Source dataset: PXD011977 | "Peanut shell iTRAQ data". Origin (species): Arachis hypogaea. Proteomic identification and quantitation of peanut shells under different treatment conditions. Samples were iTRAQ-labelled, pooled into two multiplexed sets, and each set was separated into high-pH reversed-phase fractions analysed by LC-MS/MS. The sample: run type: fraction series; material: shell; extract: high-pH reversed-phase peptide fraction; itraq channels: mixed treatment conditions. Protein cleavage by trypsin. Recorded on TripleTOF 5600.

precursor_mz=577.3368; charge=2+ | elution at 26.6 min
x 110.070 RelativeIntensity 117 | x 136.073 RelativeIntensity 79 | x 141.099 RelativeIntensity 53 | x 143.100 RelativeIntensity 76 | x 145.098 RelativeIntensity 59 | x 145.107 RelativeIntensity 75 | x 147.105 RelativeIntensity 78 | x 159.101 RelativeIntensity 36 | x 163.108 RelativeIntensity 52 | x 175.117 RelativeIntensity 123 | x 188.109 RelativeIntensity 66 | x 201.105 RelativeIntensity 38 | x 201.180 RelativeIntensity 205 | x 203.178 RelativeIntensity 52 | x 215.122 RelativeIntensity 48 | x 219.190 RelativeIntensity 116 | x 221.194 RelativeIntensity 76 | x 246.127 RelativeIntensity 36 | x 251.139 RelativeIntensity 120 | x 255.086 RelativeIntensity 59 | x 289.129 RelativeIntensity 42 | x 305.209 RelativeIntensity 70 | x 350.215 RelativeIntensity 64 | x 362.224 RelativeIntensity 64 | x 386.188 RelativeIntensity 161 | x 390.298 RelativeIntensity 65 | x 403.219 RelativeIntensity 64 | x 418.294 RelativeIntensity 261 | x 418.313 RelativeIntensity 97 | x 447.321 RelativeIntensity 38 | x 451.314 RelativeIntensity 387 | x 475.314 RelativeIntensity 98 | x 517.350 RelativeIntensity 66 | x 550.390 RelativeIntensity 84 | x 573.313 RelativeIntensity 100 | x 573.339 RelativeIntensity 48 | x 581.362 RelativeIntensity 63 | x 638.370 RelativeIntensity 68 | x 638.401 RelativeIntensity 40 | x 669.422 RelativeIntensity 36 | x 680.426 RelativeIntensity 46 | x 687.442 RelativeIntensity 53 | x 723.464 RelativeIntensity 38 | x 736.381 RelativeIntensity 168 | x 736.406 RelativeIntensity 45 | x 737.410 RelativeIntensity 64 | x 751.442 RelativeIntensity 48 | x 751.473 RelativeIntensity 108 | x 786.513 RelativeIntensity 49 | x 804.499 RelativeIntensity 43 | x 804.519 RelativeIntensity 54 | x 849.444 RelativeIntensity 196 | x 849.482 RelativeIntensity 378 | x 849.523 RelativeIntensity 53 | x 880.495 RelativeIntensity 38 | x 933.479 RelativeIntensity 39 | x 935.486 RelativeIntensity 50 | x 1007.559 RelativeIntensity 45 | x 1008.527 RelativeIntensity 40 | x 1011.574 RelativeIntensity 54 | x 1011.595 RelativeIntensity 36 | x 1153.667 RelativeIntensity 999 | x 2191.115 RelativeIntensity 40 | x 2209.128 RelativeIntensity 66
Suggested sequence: (itraq8)-LYGLPMR [0.98]
PTMs: an iTRAQ 8-plex tag on the N-terminus
Molecular formula: C46[13C]7H88N13[15N]O12S
Monoisotopic mass: 1152.6632 Da
Precursor mass error: -3.6 ppm
Matched intensity: 39%
Cleavages seen: 5 of 6
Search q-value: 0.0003
Measured neutral mass: 1152.659 Da
Fragment assignments: Imm-Y (136.07), y1 (175.12), y2-NH3 (289.13), intact tag (305.21), y3-NH3 (386.19), a1 (390.30), y3 (403.22), b1 (418.29), y5 (573.31), b2 (581.36), b3 (638.37), a4 (723.46), y6 (736.38), b4 (751.47), p (1153.67)